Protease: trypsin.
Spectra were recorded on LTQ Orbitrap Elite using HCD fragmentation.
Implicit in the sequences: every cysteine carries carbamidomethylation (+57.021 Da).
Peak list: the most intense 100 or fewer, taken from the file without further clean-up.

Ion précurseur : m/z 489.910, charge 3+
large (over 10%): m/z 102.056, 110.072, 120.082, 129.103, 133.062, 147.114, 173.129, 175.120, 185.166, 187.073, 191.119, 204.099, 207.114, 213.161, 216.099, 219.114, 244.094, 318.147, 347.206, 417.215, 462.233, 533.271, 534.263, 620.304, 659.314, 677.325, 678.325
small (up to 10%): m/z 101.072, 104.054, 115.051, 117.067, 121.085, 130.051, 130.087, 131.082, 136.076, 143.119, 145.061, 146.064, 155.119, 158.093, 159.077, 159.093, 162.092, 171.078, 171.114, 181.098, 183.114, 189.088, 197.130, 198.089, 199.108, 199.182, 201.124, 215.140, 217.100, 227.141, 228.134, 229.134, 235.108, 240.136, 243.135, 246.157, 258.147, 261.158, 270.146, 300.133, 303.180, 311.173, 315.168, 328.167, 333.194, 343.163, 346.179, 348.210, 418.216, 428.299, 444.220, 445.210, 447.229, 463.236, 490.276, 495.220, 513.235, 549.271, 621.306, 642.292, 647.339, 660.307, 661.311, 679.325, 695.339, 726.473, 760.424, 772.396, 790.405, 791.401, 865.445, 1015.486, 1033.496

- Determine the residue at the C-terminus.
  R, that is, arginine.

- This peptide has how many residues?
  Length: 15 residues.

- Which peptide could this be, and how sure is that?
  FSTVGGELGSADTAR
Reliability: very high, 99%
Other contenders: none in contention

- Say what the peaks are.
  175.120 (y1), 246.157 (y2), 347.206 (y3), 462.233 (y4), 533.271 (y5), 620.304 (y6), 677.325 (y7), 790.405 (y8), 1033.496 (y11), 235.108 (b2), 549.271 (b6), 158.093 (y1-NH3), 229.134 (y2-NH3), 444.220 (y4-H2O), 445.210 (y4-NH3), 659.314 (y7-H2O), 772.396 (y8-H2O), 1015.486 (y11-H2O), 217.100 (b2-H2O), 318.147 (b3-H2O), 417.215 (b4-H2O), 660.307 (b7-H2O), 207.114 (a2), 115.051 (internal GG), 117.067 (internal GS-CO), 131.082 (internal SA-CO), 143.119 (internal LG-CO), 145.061 (internal GS), 159.077 (internal SA), 171.078 (internal ST-H2O), 171.114 (internal LG), 173.129 (internal TV-CO), 183.114 (internal TV-H2O), 187.073 (internal GE), 189.088 (internal ST), 198.089 (internal GSA-H2O), 201.124 (internal TV), 215.140 (internal EL-CO), 216.099 (internal GSA), 240.136 (internal TVG-H2O), 243.135 (internal EL), 244.094 (internal GGE), 258.147 (internal TVG), 315.168 (internal TVGG), 343.163 (internal VGGE), 102.056 (imm E), 120.082 (imm F), 121.085 (imm F isotope), 348.210 (y3 isotope), 418.216 (b4-H2O isotope), 463.236 (y4 isotope), 621.306 (y6 isotope), 661.311 (b7-H2O isotope), 678.325 (y7 isotope), 679.325 (y7 2nd isotope), 791.401 (y8 isotope)